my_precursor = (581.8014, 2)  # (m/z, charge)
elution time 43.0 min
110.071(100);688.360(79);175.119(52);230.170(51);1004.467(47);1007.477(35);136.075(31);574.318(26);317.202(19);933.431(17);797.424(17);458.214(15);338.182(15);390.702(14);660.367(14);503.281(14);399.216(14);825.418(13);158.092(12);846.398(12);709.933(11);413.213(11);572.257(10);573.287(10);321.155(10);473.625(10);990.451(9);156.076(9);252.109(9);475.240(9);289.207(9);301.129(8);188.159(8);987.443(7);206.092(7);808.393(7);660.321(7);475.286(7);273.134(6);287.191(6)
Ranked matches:
1. [+229.1629]-SWANHYR	0.99
Modified residues: a TMT 6/10/11-plex tag on the N-terminus
Molecular formula: C50[13C]4H76N15[15N]O13
Mass error: +0.0 ppm
Matched intensity: 74%
Cleavages seen: 6 of 6
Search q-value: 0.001
From protein: Myosin heavy chain 95F (jar, Q01989)
Location: 550-556
Protein's organism: Drosophila melanogaster
Precursor neutral mass: 1161.588 Da
Order taken from the database: none
What each peak is:
175.119	y1
338.182	y2
475.240	y3
660.321	y5
846.398	y6
317.202	b1
503.281	b2
574.318	b3
688.360	b4
825.418	b5
413.213	b5²⁺
158.092	y1-NH3
321.155	y2-NH3
458.214	y3-NH3
572.257	y4-NH3
808.393	b5-NH3
289.207	a1
475.286	a2
660.367	a4
797.424	a5
573.287	p-NH3²⁺
252.109	internal NH
273.134	internal HY-CO
301.129	internal HY
110.071	imm. H
136.075	imm. Y
230.170	whole tag

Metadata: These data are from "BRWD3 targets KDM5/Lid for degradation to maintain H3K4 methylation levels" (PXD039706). The sample comes from Drosophila melanogaster. Sample details: material: embryos; time: 18-24 h after egg laying; extract: anti-HA immunoprecipitation; mixed conditions: BRWD3-HA IP and Oregon-R control IP, 3 replicates each. Peptides were generated by digestion with trypsin. Fragment spectra were generated by HCD and measured on Orbitrap Fusion.